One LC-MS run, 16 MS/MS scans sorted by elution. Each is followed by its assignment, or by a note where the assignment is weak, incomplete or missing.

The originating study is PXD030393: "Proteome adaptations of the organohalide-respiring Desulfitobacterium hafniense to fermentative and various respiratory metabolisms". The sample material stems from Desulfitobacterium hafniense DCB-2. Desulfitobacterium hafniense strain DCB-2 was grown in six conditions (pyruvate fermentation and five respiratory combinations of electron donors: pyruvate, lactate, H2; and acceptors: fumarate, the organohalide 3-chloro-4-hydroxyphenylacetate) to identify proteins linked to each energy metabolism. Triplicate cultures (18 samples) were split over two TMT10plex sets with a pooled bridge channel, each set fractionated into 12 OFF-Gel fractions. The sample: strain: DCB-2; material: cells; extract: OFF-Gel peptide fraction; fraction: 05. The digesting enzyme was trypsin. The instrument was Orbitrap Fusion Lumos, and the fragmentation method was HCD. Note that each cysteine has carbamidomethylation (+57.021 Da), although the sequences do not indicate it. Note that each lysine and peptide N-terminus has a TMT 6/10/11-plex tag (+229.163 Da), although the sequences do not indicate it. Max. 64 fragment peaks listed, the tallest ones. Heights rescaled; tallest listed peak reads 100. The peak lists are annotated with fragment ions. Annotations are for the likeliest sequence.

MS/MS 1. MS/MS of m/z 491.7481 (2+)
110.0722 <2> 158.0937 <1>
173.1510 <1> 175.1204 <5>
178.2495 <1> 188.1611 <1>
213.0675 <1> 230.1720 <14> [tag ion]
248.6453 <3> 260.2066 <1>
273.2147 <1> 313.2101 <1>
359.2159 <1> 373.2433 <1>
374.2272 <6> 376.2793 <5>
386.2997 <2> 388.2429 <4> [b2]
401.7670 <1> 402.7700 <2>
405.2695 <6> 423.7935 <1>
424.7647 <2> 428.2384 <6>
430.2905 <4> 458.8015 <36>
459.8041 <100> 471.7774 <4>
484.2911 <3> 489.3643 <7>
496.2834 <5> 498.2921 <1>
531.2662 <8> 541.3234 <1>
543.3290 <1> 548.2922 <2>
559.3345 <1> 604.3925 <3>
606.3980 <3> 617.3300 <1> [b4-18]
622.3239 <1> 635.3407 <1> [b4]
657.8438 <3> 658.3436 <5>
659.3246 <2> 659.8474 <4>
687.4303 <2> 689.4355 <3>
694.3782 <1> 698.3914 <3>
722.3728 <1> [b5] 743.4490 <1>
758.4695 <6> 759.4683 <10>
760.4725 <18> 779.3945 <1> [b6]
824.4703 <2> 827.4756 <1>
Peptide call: GTW[+3.9949]GSGNA [40%]

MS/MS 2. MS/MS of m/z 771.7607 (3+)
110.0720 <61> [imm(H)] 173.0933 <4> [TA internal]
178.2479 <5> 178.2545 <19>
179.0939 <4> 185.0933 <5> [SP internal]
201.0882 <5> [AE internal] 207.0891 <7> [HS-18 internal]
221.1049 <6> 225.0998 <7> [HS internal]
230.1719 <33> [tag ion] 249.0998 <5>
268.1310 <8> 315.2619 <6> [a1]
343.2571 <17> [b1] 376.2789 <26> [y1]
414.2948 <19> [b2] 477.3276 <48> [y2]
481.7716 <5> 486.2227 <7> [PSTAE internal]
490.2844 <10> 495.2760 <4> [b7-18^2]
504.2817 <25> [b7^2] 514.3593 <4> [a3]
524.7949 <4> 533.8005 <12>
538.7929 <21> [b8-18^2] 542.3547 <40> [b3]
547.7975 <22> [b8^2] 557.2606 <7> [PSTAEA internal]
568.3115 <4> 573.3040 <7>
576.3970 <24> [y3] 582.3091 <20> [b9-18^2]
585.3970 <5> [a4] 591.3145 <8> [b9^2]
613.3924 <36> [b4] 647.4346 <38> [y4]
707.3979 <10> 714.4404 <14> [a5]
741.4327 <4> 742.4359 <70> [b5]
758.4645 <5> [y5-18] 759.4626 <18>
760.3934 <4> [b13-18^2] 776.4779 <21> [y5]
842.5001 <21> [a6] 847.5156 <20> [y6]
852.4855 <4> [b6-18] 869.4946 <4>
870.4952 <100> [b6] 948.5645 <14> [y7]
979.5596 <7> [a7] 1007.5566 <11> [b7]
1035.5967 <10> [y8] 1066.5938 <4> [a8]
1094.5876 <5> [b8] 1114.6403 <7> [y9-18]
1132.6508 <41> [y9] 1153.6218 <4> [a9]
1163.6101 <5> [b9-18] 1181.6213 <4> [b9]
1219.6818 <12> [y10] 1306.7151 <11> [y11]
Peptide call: LAQAEQHSSPSTAEAVTK [99%]
Protein: Prephenate dehydratase (pheA, B8G013); Protein positions: 127-144

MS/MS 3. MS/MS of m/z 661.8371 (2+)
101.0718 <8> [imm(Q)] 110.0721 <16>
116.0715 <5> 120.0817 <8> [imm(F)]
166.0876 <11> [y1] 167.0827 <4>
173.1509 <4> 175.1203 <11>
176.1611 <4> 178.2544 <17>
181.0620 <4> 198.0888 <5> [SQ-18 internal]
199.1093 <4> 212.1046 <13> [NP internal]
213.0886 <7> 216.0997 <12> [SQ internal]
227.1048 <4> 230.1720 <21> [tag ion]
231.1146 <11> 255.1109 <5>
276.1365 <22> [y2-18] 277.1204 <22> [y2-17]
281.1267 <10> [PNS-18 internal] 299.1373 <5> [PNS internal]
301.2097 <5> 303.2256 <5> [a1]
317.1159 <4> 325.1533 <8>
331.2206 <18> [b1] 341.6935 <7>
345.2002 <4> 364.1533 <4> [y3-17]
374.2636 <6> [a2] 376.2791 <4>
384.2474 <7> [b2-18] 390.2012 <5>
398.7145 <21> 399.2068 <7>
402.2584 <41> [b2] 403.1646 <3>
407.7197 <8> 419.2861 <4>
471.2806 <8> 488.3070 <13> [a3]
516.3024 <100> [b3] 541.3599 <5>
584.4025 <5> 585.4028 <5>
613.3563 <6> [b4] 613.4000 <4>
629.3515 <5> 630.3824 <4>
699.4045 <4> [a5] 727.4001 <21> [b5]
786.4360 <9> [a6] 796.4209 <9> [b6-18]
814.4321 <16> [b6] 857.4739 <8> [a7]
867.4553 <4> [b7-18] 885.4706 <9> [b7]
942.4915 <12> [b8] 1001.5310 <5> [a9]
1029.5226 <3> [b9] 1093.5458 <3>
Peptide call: TANPNSAGSQF [99%]
Protein: Peptidyl-prolyl cis-trans isomerase (Dhaf_2997, B8FYU7); Protein positions: 104-114

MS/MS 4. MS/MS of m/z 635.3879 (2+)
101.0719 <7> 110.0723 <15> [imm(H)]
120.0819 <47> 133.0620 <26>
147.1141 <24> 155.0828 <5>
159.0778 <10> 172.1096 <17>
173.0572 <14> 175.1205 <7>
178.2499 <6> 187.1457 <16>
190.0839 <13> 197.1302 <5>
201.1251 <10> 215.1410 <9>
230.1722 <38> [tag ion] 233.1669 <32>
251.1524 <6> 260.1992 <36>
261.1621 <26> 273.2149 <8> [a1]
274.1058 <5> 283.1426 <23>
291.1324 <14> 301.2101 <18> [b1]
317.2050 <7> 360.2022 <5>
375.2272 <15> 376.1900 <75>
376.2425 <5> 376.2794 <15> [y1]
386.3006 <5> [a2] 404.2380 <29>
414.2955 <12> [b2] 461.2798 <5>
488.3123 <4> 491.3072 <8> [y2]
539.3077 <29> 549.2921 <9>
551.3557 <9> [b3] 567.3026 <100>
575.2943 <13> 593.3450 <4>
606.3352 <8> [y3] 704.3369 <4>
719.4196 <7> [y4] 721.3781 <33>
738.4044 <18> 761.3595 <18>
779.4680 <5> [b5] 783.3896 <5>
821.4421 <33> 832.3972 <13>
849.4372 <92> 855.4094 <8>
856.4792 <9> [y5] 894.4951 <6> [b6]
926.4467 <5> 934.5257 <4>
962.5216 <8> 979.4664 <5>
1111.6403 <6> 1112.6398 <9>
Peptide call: AIHLDDK [80%]

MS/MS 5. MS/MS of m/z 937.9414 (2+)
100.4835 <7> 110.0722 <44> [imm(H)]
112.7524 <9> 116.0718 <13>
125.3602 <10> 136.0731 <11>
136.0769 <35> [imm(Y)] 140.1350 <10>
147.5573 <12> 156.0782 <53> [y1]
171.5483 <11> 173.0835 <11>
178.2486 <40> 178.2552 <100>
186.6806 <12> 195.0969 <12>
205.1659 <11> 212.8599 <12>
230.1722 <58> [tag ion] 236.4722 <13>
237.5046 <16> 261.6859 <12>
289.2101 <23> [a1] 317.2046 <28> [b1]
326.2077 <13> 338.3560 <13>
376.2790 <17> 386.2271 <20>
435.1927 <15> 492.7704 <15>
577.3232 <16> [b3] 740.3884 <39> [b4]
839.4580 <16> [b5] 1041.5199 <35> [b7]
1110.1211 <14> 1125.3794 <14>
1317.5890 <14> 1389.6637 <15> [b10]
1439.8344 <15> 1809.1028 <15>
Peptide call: SPYYVSDANYVACH [99%]
Protein: Pyruvate:ferredoxin oxidoreductase (Dhaf_0054, B8FY18); Protein positions: 475-488

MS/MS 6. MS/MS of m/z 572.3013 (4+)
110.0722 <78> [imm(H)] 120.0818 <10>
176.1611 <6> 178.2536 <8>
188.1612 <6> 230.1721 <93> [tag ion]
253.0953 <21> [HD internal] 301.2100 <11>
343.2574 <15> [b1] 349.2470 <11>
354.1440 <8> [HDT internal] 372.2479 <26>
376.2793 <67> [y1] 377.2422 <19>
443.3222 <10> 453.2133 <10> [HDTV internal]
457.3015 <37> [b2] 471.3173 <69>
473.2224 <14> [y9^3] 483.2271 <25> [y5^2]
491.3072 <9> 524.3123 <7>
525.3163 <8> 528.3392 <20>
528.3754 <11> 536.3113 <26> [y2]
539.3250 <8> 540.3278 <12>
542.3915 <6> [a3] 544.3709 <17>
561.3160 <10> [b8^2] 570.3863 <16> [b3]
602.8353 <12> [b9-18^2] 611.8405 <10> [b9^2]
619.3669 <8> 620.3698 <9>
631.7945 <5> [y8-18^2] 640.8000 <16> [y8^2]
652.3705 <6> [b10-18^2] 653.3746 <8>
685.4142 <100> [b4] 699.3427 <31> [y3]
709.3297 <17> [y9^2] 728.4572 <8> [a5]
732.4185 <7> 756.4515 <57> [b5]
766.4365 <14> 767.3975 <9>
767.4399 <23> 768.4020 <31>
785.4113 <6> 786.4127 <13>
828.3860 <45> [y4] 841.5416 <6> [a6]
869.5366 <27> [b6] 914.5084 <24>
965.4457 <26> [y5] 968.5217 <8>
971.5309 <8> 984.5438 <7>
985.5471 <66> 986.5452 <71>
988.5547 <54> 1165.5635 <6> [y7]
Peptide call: LNLDAIHDTVHEM[+31.9898]CK [90%]
Protein: Rubrerythrin (Dhaf_4567, B8FWS0); Protein positions: 149-163

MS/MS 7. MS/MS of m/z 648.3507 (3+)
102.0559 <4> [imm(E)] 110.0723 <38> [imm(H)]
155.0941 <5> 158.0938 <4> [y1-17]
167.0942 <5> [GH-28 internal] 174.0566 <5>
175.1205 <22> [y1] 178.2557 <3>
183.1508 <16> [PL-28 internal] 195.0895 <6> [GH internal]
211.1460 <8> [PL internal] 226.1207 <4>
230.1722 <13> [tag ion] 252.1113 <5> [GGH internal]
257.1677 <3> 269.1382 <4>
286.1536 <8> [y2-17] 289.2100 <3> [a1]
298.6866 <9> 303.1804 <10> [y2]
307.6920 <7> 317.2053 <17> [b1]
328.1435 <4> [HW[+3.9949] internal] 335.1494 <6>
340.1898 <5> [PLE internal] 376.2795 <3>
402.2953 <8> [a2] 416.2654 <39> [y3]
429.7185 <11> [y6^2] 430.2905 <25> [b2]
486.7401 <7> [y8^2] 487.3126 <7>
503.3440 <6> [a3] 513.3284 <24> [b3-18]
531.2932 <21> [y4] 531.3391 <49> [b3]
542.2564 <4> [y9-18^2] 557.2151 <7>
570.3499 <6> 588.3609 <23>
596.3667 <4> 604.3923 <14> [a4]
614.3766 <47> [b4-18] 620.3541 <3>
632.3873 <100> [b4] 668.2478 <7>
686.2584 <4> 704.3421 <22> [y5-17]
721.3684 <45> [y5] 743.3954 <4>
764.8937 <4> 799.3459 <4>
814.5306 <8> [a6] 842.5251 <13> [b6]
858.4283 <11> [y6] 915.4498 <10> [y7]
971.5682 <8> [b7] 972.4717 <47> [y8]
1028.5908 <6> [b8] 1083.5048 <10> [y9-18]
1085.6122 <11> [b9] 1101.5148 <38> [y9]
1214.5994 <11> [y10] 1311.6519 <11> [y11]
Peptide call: SLTTPLEGGHW[+3.9949]DIQR [90%]
Protein: Membrane dipeptidase (Dhaf_3100, B8G062); Protein positions: 23-37

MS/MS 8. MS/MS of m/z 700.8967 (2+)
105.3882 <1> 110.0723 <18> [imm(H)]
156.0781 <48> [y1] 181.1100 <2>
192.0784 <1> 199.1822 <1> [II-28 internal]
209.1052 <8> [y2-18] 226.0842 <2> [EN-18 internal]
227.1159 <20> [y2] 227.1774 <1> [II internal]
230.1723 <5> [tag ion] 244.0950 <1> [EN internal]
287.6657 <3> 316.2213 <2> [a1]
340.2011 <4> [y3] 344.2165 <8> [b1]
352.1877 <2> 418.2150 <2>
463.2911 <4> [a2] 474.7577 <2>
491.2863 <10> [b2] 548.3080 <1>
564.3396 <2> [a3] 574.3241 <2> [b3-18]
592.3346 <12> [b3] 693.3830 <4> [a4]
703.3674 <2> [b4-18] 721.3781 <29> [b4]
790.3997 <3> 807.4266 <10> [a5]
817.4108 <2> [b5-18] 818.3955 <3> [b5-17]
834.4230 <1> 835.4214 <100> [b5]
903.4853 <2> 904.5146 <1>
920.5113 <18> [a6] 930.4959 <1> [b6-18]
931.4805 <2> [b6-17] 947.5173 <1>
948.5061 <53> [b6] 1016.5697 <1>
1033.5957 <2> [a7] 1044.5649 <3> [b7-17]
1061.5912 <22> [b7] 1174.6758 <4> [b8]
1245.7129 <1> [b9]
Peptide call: NFTENIIIAH [99%]
Protein: Substrate-binding region of ABC-type glycine betaine transport system (Dhaf_2802, B8FXA7); Protein positions: 57-66

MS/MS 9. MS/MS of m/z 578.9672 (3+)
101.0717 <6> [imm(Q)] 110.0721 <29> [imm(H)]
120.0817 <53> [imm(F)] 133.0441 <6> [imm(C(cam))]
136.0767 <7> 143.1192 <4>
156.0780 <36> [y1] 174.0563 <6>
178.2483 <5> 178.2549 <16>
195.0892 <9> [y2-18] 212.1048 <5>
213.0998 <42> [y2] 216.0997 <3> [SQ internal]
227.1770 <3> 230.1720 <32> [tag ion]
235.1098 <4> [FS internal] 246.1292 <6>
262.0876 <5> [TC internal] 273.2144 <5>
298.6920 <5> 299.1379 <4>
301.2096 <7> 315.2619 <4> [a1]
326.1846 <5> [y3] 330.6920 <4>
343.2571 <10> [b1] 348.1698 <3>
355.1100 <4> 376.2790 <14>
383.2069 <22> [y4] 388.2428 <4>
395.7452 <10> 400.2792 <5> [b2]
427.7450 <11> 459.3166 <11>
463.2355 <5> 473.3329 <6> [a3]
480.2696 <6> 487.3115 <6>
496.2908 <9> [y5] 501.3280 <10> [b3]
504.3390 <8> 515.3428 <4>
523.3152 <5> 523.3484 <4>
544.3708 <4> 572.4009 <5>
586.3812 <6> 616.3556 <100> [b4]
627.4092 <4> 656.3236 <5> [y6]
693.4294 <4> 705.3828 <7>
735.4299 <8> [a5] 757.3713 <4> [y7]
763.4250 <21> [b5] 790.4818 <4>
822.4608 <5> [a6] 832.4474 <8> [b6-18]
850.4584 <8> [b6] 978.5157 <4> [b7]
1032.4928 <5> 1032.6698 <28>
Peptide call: LGTDFSQTCIGIGH [99%]
Protein: Glutamine--fructose-6-phosphate aminotransferase [isomerizing] (glmS, B8FX13); Protein positions: 58-71

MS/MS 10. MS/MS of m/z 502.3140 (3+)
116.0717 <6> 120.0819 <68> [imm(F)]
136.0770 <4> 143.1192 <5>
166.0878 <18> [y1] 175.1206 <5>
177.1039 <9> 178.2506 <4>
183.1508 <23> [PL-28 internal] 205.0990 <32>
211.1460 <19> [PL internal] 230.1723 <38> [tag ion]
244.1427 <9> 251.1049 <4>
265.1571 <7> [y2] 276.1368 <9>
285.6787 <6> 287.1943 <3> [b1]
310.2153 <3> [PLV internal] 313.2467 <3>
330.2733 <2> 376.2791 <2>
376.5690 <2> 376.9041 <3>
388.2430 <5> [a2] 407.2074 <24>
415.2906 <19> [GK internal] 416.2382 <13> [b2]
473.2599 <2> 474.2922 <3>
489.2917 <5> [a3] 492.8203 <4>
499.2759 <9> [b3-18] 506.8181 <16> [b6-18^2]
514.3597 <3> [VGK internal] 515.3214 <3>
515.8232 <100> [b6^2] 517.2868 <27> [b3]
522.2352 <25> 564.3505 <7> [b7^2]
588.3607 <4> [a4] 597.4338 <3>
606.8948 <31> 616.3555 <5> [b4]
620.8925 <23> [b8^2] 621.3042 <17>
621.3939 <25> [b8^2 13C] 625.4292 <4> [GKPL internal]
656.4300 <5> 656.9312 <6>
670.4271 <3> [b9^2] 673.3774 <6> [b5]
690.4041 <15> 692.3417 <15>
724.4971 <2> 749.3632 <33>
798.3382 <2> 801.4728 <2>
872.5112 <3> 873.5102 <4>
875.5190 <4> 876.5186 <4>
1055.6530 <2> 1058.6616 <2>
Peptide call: GETVGKPLVF [99%]
Protein: Bifunctional protein FolD 2 (folD2, Q24UZ7); Protein positions: 166-175

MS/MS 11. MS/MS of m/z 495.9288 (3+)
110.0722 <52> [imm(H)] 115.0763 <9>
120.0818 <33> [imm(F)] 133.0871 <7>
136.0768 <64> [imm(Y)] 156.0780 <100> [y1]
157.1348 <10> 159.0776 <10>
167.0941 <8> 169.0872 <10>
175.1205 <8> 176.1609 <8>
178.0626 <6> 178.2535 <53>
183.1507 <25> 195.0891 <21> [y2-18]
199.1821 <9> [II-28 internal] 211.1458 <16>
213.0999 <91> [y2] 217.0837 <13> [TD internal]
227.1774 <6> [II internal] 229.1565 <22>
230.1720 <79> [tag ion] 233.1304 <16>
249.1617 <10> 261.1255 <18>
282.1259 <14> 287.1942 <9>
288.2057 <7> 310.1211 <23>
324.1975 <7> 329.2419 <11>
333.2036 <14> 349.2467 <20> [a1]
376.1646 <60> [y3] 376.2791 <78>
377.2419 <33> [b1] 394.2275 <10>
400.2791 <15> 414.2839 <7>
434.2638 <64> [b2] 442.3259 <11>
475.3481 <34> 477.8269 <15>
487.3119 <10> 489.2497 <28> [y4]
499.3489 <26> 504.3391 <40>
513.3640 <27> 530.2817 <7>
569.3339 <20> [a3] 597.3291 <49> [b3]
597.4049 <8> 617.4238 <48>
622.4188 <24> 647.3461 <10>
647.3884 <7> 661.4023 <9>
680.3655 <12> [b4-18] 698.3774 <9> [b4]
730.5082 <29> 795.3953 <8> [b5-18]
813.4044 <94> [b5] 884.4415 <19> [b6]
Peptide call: FGYTDAIIYGH [99%]
Protein: D-lactate dehydrogenase (cytochrome) (Dhaf_3228, B8G1J4); Protein positions: 452-462

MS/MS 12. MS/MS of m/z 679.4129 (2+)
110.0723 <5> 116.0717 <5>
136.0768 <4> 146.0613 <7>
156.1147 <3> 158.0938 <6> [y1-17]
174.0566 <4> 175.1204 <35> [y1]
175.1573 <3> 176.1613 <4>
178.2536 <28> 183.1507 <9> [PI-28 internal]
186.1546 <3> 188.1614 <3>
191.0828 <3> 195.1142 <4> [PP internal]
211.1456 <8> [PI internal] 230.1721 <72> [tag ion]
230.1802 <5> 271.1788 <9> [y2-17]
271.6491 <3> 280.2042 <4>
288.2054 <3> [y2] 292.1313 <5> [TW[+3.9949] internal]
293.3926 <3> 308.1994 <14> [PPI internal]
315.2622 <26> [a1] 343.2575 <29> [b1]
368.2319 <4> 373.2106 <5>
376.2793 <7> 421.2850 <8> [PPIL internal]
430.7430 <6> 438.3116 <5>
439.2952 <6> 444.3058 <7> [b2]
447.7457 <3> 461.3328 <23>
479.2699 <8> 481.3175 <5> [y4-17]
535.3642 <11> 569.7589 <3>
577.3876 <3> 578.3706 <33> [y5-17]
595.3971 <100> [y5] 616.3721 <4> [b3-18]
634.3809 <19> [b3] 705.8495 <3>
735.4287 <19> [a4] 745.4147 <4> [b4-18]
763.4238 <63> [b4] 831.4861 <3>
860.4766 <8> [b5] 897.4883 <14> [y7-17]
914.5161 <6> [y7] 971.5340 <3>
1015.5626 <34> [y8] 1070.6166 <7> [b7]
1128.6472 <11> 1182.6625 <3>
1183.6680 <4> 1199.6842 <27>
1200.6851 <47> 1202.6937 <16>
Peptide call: ITW[+3.9949]EPPILR [90%]
Protein: Tryptophanase (tnaA, Q24Q61); Protein positions: 449-457

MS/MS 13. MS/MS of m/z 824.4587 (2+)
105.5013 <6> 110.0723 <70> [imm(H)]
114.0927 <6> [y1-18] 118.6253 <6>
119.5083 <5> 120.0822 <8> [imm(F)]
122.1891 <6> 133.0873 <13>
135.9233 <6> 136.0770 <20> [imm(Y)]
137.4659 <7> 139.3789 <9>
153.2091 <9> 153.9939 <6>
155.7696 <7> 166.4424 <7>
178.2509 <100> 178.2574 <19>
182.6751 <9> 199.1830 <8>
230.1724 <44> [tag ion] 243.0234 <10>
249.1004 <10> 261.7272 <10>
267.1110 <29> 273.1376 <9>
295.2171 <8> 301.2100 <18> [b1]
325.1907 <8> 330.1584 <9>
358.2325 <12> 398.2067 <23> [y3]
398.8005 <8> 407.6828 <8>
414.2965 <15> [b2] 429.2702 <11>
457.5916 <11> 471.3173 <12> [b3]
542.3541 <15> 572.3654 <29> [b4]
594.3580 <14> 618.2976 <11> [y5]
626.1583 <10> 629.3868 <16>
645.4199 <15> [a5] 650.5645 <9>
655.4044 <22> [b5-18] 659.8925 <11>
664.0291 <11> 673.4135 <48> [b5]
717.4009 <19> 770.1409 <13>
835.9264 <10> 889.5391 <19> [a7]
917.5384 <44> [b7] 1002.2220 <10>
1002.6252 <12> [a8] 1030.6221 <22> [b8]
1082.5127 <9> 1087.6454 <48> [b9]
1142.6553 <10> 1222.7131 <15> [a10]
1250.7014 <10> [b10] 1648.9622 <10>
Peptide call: ALGTTPFLGYHEL [99%]
Protein: Alanine--tRNA ligase (alaS, Q24UT2); Protein positions: 450-462

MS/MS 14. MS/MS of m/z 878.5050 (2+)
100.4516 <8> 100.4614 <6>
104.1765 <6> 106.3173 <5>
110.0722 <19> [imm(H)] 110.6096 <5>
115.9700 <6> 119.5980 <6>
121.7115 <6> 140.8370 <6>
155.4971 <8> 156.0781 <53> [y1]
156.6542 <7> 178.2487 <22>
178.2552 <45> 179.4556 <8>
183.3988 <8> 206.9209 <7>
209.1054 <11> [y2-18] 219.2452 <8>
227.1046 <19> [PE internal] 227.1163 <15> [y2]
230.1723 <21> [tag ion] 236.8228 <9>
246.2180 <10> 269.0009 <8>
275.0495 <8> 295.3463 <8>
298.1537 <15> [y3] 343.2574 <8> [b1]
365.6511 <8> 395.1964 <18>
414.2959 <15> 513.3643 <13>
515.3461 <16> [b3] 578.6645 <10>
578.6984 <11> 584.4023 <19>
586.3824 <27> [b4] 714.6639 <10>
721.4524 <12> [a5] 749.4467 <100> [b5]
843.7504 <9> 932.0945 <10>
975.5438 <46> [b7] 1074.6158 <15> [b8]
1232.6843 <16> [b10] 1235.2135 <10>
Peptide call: LTAAYPEVSAIIAAH [98%]
Protein: Metal dependent phosphohydrolase (Dhaf_3139, B8G0A1); Protein positions: 286-300

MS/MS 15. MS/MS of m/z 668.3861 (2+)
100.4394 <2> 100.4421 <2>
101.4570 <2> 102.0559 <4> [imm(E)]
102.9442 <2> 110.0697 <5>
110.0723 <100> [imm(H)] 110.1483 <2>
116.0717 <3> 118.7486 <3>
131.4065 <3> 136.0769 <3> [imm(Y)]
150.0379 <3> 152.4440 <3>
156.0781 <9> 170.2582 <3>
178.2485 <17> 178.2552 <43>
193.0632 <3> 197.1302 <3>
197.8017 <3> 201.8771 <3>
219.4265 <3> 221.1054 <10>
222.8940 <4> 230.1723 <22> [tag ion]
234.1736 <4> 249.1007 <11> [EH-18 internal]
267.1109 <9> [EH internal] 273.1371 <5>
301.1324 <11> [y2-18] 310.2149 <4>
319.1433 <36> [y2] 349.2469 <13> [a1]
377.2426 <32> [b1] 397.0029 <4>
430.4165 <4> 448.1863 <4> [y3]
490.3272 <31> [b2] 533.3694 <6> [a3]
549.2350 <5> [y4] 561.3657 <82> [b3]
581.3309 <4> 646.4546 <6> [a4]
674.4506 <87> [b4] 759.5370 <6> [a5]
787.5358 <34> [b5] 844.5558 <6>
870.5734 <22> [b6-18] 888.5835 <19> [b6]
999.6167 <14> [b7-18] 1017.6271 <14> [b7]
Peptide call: FIALLTEHY [99%]
Protein: Threonine--tRNA ligase (thrS, B8FZH0); Protein positions: 520-528

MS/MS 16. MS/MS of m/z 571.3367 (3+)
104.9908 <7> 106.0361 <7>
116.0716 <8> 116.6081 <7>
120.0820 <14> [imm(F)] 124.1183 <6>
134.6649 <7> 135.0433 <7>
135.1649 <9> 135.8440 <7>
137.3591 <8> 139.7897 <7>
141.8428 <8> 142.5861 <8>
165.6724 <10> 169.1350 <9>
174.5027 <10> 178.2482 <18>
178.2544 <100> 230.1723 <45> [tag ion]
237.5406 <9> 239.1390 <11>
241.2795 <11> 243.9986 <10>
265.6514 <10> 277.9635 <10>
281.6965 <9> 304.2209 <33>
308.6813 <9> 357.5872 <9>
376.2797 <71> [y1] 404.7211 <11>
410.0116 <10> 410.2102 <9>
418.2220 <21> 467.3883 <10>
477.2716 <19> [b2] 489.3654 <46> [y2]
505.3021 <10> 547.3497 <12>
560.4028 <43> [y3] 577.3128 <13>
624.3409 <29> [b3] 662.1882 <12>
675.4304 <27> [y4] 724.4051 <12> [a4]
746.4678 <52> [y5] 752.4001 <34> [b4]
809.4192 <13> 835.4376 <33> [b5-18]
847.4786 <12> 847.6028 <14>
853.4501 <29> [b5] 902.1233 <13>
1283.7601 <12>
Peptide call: GW[+3.9949]FQTIADALK [90%]
Protein: NADH-quinone oxidoreductase subunit H (nuoH, Q24UB9); Protein positions: 77-87